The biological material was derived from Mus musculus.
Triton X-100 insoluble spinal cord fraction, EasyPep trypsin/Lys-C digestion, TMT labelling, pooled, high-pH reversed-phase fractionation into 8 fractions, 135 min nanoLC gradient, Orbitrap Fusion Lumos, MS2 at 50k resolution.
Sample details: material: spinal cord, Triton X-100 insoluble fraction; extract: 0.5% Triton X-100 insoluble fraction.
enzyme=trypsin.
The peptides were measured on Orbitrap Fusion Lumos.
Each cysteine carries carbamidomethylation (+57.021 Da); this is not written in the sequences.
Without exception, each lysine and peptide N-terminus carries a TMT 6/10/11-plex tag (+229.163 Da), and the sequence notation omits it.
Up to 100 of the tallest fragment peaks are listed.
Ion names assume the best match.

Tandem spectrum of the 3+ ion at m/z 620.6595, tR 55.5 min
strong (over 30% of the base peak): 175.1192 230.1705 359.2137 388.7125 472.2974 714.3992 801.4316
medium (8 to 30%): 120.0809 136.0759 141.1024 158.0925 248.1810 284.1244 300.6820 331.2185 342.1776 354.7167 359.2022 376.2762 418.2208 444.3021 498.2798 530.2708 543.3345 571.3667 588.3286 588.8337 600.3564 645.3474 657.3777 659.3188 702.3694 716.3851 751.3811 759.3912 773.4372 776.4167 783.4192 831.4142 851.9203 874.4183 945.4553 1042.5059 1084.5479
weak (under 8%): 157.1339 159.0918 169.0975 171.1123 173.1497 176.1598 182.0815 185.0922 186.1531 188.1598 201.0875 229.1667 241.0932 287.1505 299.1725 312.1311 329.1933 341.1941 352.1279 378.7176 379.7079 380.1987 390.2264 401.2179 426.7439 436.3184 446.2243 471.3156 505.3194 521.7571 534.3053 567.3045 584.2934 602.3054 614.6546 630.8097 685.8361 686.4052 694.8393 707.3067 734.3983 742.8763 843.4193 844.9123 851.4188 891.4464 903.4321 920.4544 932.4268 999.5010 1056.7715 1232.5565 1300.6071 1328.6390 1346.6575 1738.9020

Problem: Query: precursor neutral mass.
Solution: 1858.957 Da. Working: subtract the proton mass 1.00728 from the m/z, then multiply by 3.

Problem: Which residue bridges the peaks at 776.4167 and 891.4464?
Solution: Here the gap is 115.0297, a match for aspartate (D) with its residue mass of 115.0269.

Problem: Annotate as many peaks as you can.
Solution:
388.7125 → y7(2+)
230.1705 → whole tag
472.2974 → b2
801.4316 → b7
359.2137 → b1
714.3992 → b6
175.1192 → y1
331.2185 → a1
543.3345 → b3
759.3912 → y7-NH3
657.3777 → b5
874.4183 → y8-NH3
773.4372 → a7
945.4553 → y9-NH3
359.2022 → y3
776.4167 → y7
342.1776 → y3-NH3
600.3564 → b4
783.4192 → b7-H2O
1042.5059 → y10-NH3
120.0809 → immonium F
444.3021 → a2
1084.5479 → b10
284.1244 → int PAD
751.3811 → b14(2+)
659.3188 → y14(2+)
141.1024 → int PA-CO
530.2708 → y10(2+)
498.2798 → y4-NH3
158.0925 → y1-NH3
645.3474 → y5-NH3
418.2208 → int GGFR
702.3694 → y6-NH3
169.0975 → int PA
1300.6071 → y14-NH3
614.6546 → prec-H2O(3+)
694.8393 → y15(2+)
380.1987 → y7-NH3(2+)
521.7571 → y10-NH3(2+)
299.1725 → int LAGG
185.0922 → int SP
686.4052 → a6
341.1941 → y3-H2O
630.8097 → y13(2+)
379.7079 → y7-H2O(2+)
446.2243 → y8(2+)
843.4193 → b16(2+)
685.8361 → y15-H2O(2+)
742.8763 → b14-NH3(2+)
891.4464 → y8

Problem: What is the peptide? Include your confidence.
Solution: ELAGGGSPADGGFRPSR
How sure: 0.99

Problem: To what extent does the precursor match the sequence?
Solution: The expected m/z is 620.6569, making the error +4.2 ppm.

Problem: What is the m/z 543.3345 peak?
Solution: m/z 543.3345 is identified as b3, representing the first 3 residues (ELA), charge 1+.